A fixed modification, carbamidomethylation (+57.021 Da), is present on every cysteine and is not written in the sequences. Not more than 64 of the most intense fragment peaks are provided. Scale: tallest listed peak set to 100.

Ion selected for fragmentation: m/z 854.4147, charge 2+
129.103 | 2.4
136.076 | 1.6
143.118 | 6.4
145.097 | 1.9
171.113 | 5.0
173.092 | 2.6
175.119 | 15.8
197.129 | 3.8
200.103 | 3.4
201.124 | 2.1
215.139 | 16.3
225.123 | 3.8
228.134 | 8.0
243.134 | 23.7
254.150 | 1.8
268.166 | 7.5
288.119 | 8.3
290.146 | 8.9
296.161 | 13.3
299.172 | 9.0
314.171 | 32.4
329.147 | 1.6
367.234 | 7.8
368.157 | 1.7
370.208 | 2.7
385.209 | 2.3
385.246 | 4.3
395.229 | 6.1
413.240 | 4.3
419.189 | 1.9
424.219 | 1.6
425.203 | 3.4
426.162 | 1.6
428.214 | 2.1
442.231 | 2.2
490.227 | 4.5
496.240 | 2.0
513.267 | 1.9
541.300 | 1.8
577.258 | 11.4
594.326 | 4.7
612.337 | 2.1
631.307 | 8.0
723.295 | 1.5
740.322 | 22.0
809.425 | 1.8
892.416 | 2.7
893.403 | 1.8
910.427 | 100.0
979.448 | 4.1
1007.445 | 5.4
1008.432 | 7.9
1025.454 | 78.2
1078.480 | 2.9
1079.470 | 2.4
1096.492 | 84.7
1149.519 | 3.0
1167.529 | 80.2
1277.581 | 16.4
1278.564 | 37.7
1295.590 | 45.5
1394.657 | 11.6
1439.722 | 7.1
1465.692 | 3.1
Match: ELAVQAAN[Deamidated]GIYSAEDR
Match confidence: 99%
Modified residues: deamidation on N8
Error: +2.2 ppm
Intensity explained: 91%
Cleavages seen: 13 of 15
Order taken from the database: E1-L2, G9-I10
Identified fragments:
129.103 | 2.4 (n/a)
136.076 | 1.6 (Y immonium)
143.118 | 6.4 (int. AV-CO)
145.097 | 1.9 (n/a)
171.113 | 5.0 (int. AV)
173.092 | 2.6 (n/a)
175.119 | 15.8 (y1)
197.129 | 3.8 (n/a)
200.103 | 3.4 (int. QA)
201.124 | 2.1 (n/a)
215.139 | 16.3 (a2)
225.123 | 3.8 (b2-H2O)
228.134 | 8.0 (int. VQ)
243.134 | 23.7 (b2)
254.150 | 1.8 (n/a)
268.166 | 7.5 (n/a)
288.119 | 8.3 (int. SAE)
290.146 | 8.9 (y2)
296.161 | 13.3 (b3-H2O)
299.172 | 9.0 (int. AVQ)
314.171 | 32.4 (b3)
329.147 | 1.6 (n/a)
367.234 | 7.8 (n/a)
368.157 | 1.7 (n/a)
370.208 | 2.7 (int. AVQA)
385.209 | 2.3 (n/a)
385.246 | 4.3 (a4)
395.229 | 6.1 (b4-H2O)
413.240 | 4.3 (b4)
419.189 | 1.9 (y3)
424.219 | 1.6 (n/a)
425.203 | 3.4 (n/a)
426.162 | 1.6 (n/a)
428.214 | 2.1 (n/a)
442.231 | 2.2 (n/a)
490.227 | 4.5 (y4)
496.240 | 2.0 (n/a)
513.267 | 1.9 (n/a)
541.300 | 1.8 (b5)
577.258 | 11.4 (y5)
594.326 | 4.7 (b6-H2O)
612.337 | 2.1 (b6)
631.307 | 8.0 (n/a)
723.295 | 1.5 (y6-NH3)
740.322 | 22.0 (y6)
809.425 | 1.8 (n/a)
892.416 | 2.7 (y8-H2O)
893.403 | 1.8 (y8-NH3)
910.427 | 100.0 (y8)
979.448 | 4.1 (n/a)
1007.445 | 5.4 (y9-H2O)
1008.432 | 7.9 (y9-NH3)
1025.454 | 78.2 (y9)
1078.480 | 2.9 (y10-H2O)
1079.470 | 2.4 (y10-NH3)
1096.492 | 84.7 (y10)
1149.519 | 3.0 (y11-H2O)
1167.529 | 80.2 (y11)
1277.581 | 16.4 (y12-H2O)
1278.564 | 37.7 (y12-NH3)
1295.590 | 45.5 (y12)
1394.657 | 11.6 (y13)
1439.722 | 7.1 (n/a)
1465.692 | 3.1 (y14)

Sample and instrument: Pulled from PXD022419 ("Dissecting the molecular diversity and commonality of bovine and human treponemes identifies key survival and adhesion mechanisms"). Recorded for this sample: organism: Treponema phagedenis; material: cell pellet. Enzymatic digestion was performed using trypsin. The peptides were measured on Q Exactive.